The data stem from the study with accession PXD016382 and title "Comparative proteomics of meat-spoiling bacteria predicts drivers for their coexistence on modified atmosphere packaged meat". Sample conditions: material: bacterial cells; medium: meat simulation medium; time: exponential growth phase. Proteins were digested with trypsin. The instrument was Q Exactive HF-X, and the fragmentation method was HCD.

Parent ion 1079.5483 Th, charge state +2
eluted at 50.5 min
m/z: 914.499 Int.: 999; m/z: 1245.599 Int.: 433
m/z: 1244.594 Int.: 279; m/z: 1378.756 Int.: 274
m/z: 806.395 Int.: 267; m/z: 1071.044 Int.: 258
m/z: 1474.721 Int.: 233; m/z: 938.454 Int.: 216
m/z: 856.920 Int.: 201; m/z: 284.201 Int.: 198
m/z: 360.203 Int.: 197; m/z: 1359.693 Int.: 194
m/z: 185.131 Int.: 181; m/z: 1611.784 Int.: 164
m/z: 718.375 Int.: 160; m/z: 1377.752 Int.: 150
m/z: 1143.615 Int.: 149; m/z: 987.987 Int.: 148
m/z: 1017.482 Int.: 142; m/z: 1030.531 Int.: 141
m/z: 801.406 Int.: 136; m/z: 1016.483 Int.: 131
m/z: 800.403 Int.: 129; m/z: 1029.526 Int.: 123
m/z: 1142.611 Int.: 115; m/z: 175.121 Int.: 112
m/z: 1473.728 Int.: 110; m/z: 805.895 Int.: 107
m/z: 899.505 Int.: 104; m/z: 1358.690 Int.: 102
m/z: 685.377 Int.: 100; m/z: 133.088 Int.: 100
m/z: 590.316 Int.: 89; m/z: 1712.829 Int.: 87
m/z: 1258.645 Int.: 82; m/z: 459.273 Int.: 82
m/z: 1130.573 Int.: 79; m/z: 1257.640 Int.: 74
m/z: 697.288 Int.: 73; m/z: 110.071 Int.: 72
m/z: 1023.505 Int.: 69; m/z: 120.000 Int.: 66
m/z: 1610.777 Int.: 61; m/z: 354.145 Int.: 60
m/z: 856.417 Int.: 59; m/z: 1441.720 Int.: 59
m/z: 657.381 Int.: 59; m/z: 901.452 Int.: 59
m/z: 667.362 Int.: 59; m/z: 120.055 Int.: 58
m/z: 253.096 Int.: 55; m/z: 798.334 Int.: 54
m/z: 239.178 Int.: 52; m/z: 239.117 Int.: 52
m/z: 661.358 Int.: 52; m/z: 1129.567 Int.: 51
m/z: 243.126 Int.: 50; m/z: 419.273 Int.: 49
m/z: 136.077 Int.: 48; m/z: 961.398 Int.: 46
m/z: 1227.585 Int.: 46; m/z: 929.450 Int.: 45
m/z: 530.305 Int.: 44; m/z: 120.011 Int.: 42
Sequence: IAVYTHDTDLDPVGAMVGQR 99%
Elemental formula: C93H148N26O31S
Calculated mass: 2157.0525 Da
Matched intensity: 58%
Neutral mass: 2157.082 Da
Ion assignments:
- immonium H, 110.071
- immonium Y, 136.077
- y1, 175.121
- b2, 185.131
- int. TH, 239.117
- int. HD, 253.096
- b3, 284.201
- int. THD, 354.145
- y3, 360.203
- y4, 459.273
- b5-H2O, 530.305
- y5, 590.316
- a6, 657.381
- y6, 661.358
- b6-H2O, 667.362
- b6, 685.377
- y7, 718.375
- b7, 800.403
- y15^2, 805.895
- y16^2, 856.417
- b8, 901.452
- y9, 914.499
- b9, 1016.483
- b9 isotope, 1017.482
- y10, 1029.526
- y10 isotope, 1030.531
- parent-NH3^2, 1071.044
- b10, 1129.567
- y11, 1142.611
- y11 isotope, 1143.615
- b11, 1244.594
- y12, 1257.640
- y12 isotope, 1258.645
- y13, 1358.690
- y14, 1473.728
- y15, 1610.777